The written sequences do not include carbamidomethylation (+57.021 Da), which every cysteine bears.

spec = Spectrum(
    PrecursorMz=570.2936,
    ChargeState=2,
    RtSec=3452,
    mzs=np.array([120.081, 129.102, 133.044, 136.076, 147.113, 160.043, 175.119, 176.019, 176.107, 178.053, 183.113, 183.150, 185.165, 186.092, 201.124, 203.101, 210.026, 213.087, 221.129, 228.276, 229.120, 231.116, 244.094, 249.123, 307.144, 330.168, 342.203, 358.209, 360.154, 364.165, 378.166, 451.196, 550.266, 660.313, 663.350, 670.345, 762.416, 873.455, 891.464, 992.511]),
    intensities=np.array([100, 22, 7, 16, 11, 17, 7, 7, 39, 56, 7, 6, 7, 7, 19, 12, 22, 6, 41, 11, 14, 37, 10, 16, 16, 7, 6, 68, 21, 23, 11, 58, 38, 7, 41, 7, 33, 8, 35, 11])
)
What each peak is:
  147.113 y1 +K
  307.144 y2 +C
  364.165 y3 +G
  451.196 y4 +S
  550.266 y5 +V
  663.350 y6 +L
  762.416 y7 +V
  891.464 y8 +E
  992.511 y9 +T
  249.123 b2 +FT
  378.166 b3 +E
  129.102 y1-H2O
  873.455 y8-H2O
  231.116 b2-H2O
  360.154 b3-H2O
  221.129 a2
  201.124 int EV-CO
  229.120 int EV
  330.168 int TEV
  342.203 int EVL
  120.081 F immonium
  133.044 C(cam) immonium
Match: FTEVLVSGCK
Conf.: confident
PTMs: only the fixed ones; Monoisotopic mass: 1138.5692 Da; Error: +3.0 ppm; Share of listed intensity explained: 65%; Bonds covered: 9 of 9; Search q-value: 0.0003

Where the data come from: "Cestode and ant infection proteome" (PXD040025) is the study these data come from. The analysed material came from Temnothorax nylanderi. Protein digestion was performed with trypsin. Data were collected with HCD fragmentation on Q Exactive HF.